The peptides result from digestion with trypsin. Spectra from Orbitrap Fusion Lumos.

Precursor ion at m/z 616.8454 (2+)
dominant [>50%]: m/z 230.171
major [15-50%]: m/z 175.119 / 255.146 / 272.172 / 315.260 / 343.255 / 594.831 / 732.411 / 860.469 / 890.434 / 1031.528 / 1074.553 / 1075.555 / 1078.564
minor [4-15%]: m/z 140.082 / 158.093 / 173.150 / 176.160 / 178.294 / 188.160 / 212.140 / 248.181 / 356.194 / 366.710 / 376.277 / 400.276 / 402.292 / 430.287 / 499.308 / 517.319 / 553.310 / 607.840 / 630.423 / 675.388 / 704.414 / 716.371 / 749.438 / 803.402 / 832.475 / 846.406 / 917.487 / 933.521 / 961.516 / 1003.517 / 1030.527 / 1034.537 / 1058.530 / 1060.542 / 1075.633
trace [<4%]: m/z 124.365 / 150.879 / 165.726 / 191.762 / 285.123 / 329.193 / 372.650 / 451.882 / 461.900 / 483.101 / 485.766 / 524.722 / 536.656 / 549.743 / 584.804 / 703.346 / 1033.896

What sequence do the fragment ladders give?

Neutral precursor mass: 1231.676 Da, from m/z 616.8454 at charge 2+.

y series, C-terminal residue first, counted from water plus a proton (19.018):
y1 175.119: +156.101 = R
y2 272.172: +97.053 = P
y 716.371: +444.199 = a gap, left open
y 803.402: +87.031 = S
y 890.434: +87.032 = S
The gap from the last y ion to the whole peptide (MH+) is 342.25, which corresponds to L/I with the terminal +229.16

Beginning at a proton (1.007), read the b ions from the N-terminus:
b1 343.255: +342.248 = L/I with the terminal +229.16
b2 430.287: +87.032 = S
b3 517.319: +87.032 = S
b5 675.388: +158.069 = possibly A + S, or G + T
b6 732.411: +57.023 = G
b7 860.469: +128.058 = Q
b8 961.516: +101.047 = T
Last b ion to whole peptide (MH+, less water): 253.16 = possibly P + R

Reading, N- to C-terminus: [TMT6plex]-LSS<158.069>GQTPR (unresolved stretches are given as masses). Any L could be I.

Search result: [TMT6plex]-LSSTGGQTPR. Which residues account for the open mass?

158.069: TG, 158.069 by calculation
Calculated mass 1231.672 Da; observed 1231.676 Da.

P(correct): 0.99
Ions assigned:
- y1-NH3, 158.093
- y1, 175.119
- tag ion, 230.171
- y2-NH3, 255.146
- y2, 272.172
- a1, 315.260
- b1, 343.255
- y3-NH3, 356.194
- a2, 402.292
- b2, 430.287
- b3-H2O, 499.308
- b3, 517.319
- precursor-H2O 2+, 607.840
- b5, 675.388
- a6, 704.414
- y7, 716.371
- b6, 732.411
- y8, 803.402
- a7, 832.475
- b7, 860.469
- y9, 890.434
- a8, 933.521
- b8, 961.516